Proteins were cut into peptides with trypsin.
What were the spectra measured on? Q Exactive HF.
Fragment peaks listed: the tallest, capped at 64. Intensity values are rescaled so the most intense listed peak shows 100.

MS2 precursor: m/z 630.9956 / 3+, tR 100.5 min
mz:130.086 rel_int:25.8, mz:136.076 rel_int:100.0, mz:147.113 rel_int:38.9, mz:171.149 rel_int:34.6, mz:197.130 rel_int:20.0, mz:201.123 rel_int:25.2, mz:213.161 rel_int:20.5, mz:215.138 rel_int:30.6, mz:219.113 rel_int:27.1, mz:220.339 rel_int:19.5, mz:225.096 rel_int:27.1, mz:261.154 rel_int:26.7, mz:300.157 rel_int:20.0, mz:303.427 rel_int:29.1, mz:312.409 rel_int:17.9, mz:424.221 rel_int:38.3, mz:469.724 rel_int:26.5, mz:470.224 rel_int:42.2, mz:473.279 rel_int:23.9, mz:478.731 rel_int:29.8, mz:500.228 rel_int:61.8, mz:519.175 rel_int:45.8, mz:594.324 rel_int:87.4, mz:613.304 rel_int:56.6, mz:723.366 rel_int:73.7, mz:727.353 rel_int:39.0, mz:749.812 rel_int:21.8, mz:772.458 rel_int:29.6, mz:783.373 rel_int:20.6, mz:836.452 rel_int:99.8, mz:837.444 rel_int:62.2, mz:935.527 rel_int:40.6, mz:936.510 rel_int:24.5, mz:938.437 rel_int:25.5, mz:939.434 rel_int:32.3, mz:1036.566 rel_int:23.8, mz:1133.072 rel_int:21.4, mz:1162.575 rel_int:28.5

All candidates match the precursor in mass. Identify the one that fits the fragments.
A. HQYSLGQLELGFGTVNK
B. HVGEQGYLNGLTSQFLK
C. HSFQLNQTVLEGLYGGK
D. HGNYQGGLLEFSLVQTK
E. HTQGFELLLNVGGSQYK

Option C. Match counts for b and y ions: 2 for A, 1 for B, 13 for C, 1 for D and 1 for E.

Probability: 99%
Peak assignments:
* 130.086 = y1-17
* 136.076 = immonium Y
* 147.113 = y1
* 201.123 = int. TV
* 213.161 = int. VL
* 225.096 = b2
* 261.154 = y3
* 300.157 = int. LEG
* 424.221 = y4
* 469.724 = b8-18^2+
* 470.224 = b8-17^2+
* 478.731 = b8^2+
* 500.228 = b4
* 594.324 = y6
* 613.304 = b5
* 723.366 = y7
* 727.353 = b6
* 836.452 = y8
* 935.527 = y9
* 938.437 = b8-18
* 939.434 = b8-17
* 1036.566 = y10